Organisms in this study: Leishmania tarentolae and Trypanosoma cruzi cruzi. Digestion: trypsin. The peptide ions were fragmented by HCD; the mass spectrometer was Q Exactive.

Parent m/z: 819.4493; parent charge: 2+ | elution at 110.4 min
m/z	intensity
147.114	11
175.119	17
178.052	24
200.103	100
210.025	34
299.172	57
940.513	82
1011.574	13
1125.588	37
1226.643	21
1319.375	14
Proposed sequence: AQVLTNAPTPDELLR
Reliability: 90%
Modifications: none; Formula: C71H120N20O24; Calculated monoisotopic mass: 1636.8784 Da; Share of listed intensity explained: 77%; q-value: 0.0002; Neutral mass: 1636.884 Da; Residues the ladder does not order: A1-Q2, N6-A7, P8-L14
Fragment matches: {"y1": 175.119, "b2": 200.103, "b3": 299.172, "y8": 940.513, "y10": 1125.588, "y11": 1226.643}